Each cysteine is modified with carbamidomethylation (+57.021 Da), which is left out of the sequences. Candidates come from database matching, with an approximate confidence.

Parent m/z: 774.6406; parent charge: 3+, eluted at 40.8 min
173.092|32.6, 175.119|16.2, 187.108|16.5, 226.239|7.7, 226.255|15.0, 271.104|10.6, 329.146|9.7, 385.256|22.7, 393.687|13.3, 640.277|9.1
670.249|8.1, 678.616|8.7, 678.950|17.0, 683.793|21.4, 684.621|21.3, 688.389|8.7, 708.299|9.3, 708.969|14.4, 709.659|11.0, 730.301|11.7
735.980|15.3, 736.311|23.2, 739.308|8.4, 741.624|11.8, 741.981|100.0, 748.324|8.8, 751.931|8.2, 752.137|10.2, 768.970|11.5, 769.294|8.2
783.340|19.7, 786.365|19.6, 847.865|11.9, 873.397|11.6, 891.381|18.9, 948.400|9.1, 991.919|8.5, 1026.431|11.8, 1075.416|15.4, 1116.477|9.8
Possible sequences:
1. TAS(ph)SNSEAQSYNESPHS(ph)PLR, probability 70%
2. TASS(ph)NSEAQSYNESPHS(ph)PLR, probability 25%
From protein: CASP-like protein 4A2 (At5g62820, Q501G6)
Fragment matches under the best match: {"b2": 173.09, "y1": 175.12, "b4-H3PO4": 329.15, "y3": 385.26, "y6++": 393.69, "y10++": 640.28, "y11++": 683.79, "y6-H3PO4": 688.39, "b8-H3PO4": 730.30, "y12-NH3++": 739.31, "p-H3PO4+++": 741.98, "p-NH3+++": 768.97, "y13++": 783.34, "y6": 786.37, "y14++": 847.87, "y7": 873.40, "y15++": 891.38, "y16++": 948.40, "y17++": 991.92, "y18-H3PO4++": 1026.43, "y18++": 1075.42, "y9": 1116.48}

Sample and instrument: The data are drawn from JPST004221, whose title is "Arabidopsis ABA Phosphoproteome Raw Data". The sample comes from Arabidopsis thaliana. Sample details: strain: Col-0; genotype: wild type; material: root; treatment: abscisic acid (ABA); dose: 50 µM; time: 0 min; extract: phosphopeptide enrichment (HAMMOC). The protease here was trypsin. The mass spectrometer used was Q Exactive, with HCD as the fragmentation method.